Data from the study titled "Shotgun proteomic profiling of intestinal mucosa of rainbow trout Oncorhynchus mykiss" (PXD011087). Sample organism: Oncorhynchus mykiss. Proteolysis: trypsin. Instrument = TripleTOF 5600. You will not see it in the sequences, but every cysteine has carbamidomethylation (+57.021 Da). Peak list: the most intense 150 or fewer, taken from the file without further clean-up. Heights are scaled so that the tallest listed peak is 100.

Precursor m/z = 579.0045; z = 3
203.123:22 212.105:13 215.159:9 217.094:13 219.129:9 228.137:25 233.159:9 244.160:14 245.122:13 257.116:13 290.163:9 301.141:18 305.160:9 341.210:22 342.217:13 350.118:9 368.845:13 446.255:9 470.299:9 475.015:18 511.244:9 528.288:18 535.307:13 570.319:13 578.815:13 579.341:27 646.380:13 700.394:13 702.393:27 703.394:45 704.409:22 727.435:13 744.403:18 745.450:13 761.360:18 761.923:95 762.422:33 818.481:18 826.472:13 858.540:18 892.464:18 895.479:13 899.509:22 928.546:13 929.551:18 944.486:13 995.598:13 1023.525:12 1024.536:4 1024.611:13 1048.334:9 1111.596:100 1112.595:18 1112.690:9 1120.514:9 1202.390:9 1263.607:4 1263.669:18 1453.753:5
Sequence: VLDELGIHLVKEELK (0.99)
Modifications: none
Formula: C79H135N19O24
Calculated mass: 1733.9927 Da
Explained intensity: 25%
Bonds covered: 8 of 14
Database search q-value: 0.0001
Residues whose order the peaks leave open: E4-L5, G6-I7, K11-K15
Assignments:
* 470.299 = internal LVKE
* 570.319 = b_5
* 646.380 = y_5
* 704.409 = y_12 2+
* 727.435 = y_6-H2O
* 745.450 = y_6
* 761.923 = y_13 2+
* 762.422 = y_13 2+ 13C
* 818.481 = y_14 2+
* 858.540 = y_7
* 995.598 = y_8